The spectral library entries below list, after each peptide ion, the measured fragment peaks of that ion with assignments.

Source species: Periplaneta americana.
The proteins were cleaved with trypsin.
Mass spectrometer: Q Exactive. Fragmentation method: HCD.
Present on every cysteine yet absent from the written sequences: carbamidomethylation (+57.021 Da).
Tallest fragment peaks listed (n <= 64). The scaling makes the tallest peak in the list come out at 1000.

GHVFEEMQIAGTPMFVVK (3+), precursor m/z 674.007
100.675 83, 101.071 367 "imm(Q)", 101.287 87, 104.053 627 "imm(M)", 120.081 140 "imm(F)", 129.103 151 "y1-18", 147.113 102 "y1", 154.572 134
154.715 117, 173.128 136 "y3^2+", 195.088 136 "b2", 201.124 194, 216.272 89, 224.129 132, 230.078 159, 259.094 91 "int. EE"
260.107 130 "int. MQ", 294.156 345 "b3", 345.250 111 "y3", 376.170 99 "int. PMF", 405.985 89, 415.679 171 "b7^2+", 424.189 88, 430.067 84
447.225 118, 475.239 167 "int. PMFV", 492.323 111 "y4", 513.194 103, 570.263 143 "b5", 699.306 1000 "b6", 720.410 726 "y6", 791.399 151
830.346 561 "b7", 847.366 144, 860.464 122 "y8-18", 878.470 593 "y8", 903.469 115, 931.504 157 "y9-18", 932.495 120 "y9-17", 949.515 818 "y9"
958.403 770 "b8", 977.823 111, 1062.602 131 "y10"
Posterior probability: 0.99

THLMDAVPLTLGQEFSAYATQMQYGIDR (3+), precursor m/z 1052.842
101.071 56 "imm(Q)", 102.621 40, 104.053 47 "imm(M)", 107.023 40, 116.259 41, 121.754 49, 136.076 85 "imm(Y)", 175.119 181 "y1"
183.148 53 "int. PL-28", 186.088 64 "int. GQ", 191.861 45, 211.144 64 "int. PL", 224.165 50, 224.837 66, 230.114 72 "int. TQ", 239.115 91 "b2"
290.146 100 "y2", 294.180 47 "int. PLT-18", 299.172 46 "int. LGQ", 312.190 77 "int. PLT", 337.187 90, 352.197 89 "b3", 460.251 284 "y4", 464.285 67
478.264 62, 623.316 382 "y5", 637.323 66, 638.347 50, 651.280 58 "b6-18", 669.298 294 "b6", 739.399 68, 740.375 225 "a7"
750.353 83 "b7-18", 751.363 247 "y6", 768.372 1000 "b7", 770.370 102, 882.406 296 "y7", 894.173 57, 978.517 60 "b9", 1010.461 177 "y8"
1111.523 411 "y9", 1112.507 191, 1174.593 74, 1182.538 373 "y10", 1183.565 312, 1192.633 61 "b11", 1218.064 74, 1274.125 56
1345.616 329 "y11", 1346.601 222, 1416.629 75, 1417.626 82, 1503.649 225, 1504.679 97, 2911.778 59
Posterior probability: 0.99

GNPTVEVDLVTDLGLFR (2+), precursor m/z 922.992
111.185 28, 127.627 47, 136.076 37, 154.509 32, 154.651 40, 154.698 34, 171.112 67 "int. LG", 172.072 61 "b2"
175.119 51 "y1", 180.115 30, 181.097 245 "int. PT-18", 199.107 221 "int. PT", 201.125 37 "int. TV", 212.103 39 "int. NP", 225.202 77, 280.165 155
322.187 42 "y2", 325.153 39, 335.136 68, 352.162 274 "b4-18", 352.567 33, 353.144 51 "b4-17", 370.171 118 "b4", 409.205 45
414.511 32, 423.232 55, 427.218 263 "int. PTVE", 434.204 71, 451.229 167 "b5-18", 452.215 126 "b5-17", 469.242 47 "b5", 492.293 120 "y4"
508.274 39, 526.286 160 "int. PTVEV", 530.638 33, 581.254 55 "b6-17", 598.275 39 "b6", 605.378 301 "y5", 641.315 146 "int. PTVEVD", 682.880 128
683.380 135, 720.399 154 "y6", 721.381 45, 771.825 43, 821.448 481 "y7", 830.439 39, 837.449 154 "y15^2+", 920.518 423 "y8"
1033.604 428 "y9", 1148.630 893 "y10", 1149.614 193, 1247.702 501 "y11", 1248.682 159, 1358.708 67, 1376.421 40, 1376.740 1000 "y12"
1475.810 290 "y13", 1576.833 68
Posterior probability: 0.99